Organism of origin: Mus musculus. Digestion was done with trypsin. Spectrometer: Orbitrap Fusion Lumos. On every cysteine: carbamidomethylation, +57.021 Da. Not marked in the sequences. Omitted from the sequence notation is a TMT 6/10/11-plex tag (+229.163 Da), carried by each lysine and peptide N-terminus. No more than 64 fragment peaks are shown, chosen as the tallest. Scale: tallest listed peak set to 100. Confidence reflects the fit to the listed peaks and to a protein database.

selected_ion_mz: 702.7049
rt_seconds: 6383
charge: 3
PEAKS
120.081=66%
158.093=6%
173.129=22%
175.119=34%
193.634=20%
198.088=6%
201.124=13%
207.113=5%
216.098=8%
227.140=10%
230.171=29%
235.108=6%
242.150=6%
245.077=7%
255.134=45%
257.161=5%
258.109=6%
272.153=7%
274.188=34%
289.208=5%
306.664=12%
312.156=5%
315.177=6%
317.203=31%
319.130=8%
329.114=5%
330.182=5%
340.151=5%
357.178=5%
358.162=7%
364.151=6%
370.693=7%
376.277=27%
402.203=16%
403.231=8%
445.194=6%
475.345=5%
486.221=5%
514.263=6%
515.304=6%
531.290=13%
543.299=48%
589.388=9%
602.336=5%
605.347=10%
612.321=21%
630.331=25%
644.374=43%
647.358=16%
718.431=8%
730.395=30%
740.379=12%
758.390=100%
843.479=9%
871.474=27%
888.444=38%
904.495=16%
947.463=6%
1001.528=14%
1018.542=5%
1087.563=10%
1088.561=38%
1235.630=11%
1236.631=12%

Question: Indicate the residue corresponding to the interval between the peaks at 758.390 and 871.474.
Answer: A difference of 113.084 is observed; it matches leucine or isoleucine (L/I), residue mass 113.084.

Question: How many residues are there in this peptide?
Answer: The peptide has 16 residues.

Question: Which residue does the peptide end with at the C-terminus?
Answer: That is arginine (R).

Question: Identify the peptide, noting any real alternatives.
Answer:
#1 SPESQLFSIEDIQEVR | 0.99

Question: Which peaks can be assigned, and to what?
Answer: immonium F (120.081), y1-17 (158.093), internal SI-28 (173.129), y1 (175.119), internal SQ-18 (198.088), internal SI (201.124), internal FS-28 (207.113), internal SQ (216.098), cleaved tag (230.171), internal FS (235.108), internal QL (242.150), internal ED (245.077), y2-17 (257.161), internal QE (258.109), y2 (274.188), a1 (289.208), b1 (317.203), internal IED-18 (340.151), internal DIQ (357.178), internal IED (358.162), y3 (403.231), internal SIED (445.194), internal EDIQ (486.221), y4-17 (514.263), a3 (515.304), y4 (531.290), b3 (543.299), a4 (602.336), b4-18 (612.321), b4 (630.331), y5 (644.374), a5 (730.395), b5-18 (740.379), b5 (758.390), a6 (843.479), b6 (871.474), y7 (888.444), y8 (1001.528), b7 (1018.542), b8-18 (1087.563), y9 (1088.561), y10 (1235.630), y10 13C (1236.631)

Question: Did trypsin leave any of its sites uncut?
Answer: No site was missed.

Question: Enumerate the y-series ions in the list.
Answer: y1, y2, y3, y4, y5, y7, y8, y9 and y10.